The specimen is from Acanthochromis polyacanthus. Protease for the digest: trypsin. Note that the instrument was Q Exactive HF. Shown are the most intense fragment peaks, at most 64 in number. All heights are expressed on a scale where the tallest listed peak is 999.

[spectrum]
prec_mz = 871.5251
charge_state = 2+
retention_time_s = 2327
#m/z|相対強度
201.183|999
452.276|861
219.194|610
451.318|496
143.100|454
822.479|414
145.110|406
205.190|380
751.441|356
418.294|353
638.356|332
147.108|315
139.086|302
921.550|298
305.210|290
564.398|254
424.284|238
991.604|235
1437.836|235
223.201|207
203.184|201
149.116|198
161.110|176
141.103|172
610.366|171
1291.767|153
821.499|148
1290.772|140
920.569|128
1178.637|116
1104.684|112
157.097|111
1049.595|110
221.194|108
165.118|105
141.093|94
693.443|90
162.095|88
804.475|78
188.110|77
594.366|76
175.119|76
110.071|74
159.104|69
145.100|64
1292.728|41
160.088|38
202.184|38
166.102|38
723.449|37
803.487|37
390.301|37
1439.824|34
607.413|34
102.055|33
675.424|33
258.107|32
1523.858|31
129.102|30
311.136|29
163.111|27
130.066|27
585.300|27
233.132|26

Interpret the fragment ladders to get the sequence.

The neutral mass of the precursor (m/z 871.5251, 2+) is 1741.036 Da.

y ions, from the C-terminus, starting at water plus a proton (19.018):
y1 451.318: +432.300 = K(+304.21)
y2 564.398: +113.080 = L/I
y3 693.443: +129.045 = E
y4 821.499: +128.056 = Q
y5 920.569: +99.070 = V
y6 991.604: +71.035 = A
y7 1104.684: +113.080 = L/I
y8 1290.772: +186.088 = W
From the final y ion to the whole peptide (MH+): 451.27 = F with the terminal +304.21

Reading from the N-terminal end, the b series starts at a proton (1.007):
b1 452.276: +451.269 = F with the terminal +304.21
b2 638.356: +186.080 = W
b3 751.441: +113.085 = L/I
b4 822.479: +71.038 = A
b5 921.550: +99.071 = V
b6 1049.595: +128.045 = Q
b7 1178.637: +129.042 = E
Going from the last b ion to the whole peptide (MH+ minus water): 545.40 = tentatively K(+304.21) + L/I, order unknown

It matches (+304.21)-FWLAVQELK(+304.21), which is 1741.039 Da by calculation. The masses do not tell L from I, so that choice is not read from the ladders.

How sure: 0.99
Ion assignments: 451.318 -> y1; 564.398 -> y2; 693.443 -> y3; 821.499 -> y4; 920.569 -> y5; 991.604 -> y6; 1104.684 -> y7; 1290.772 -> y8; 452.276 -> b1; 638.356 -> b2; 751.441 -> b3; 822.479 -> b4; 921.550 -> b5; 1049.595 -> b6; 1178.637 -> b7; 675.424 -> y3-H2O; 803.487 -> y4-H2O; 804.475 -> b4-H2O; 424.284 -> a1; 610.366 -> a2; 723.449 -> a3; 258.107 -> internal QE; 102.055 -> immonium E; 305.210 -> cleaved tag; 1291.767 -> y8 13C